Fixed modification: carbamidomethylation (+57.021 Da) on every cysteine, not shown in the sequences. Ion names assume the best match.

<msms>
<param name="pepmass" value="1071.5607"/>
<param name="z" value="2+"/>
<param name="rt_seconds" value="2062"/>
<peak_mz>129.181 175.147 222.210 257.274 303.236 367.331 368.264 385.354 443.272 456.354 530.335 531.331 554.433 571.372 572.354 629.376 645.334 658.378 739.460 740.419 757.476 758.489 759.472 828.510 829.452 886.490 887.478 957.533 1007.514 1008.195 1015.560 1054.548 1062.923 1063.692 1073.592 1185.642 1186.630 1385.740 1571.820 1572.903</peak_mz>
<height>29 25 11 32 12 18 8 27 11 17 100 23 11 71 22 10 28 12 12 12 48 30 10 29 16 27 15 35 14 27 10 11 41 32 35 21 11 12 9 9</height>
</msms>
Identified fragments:
| m/z | ion |
|---|---|
| 645.334 | y5 |
| 886.490 | y7 +QI |
| 1185.642 | y10 +LGE |
| 1385.740 | y12 +AE |
| 1571.820 | y14 +SV |
| 1007.514 | y18++ |
| 740.419 | y6-H2O |
| 1054.548 | y9-H2O |
Interpretation: KKQADSVAELGEQIDNLQR, probability 0.90
PTMs: none; Molecular formula: C89H152N28O33; Mass error: -0.4 ppm; Backbone bonds with an ion: 6 of 18; Residues whose order the peaks leave open: K2-D5, S6-V7, A8-E9, L10-E12, Q13-I14, D15-R19

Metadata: Sample conditions: run type: standard. Ion dissociation was performed by HCD. The sample consists of synthetic peptides.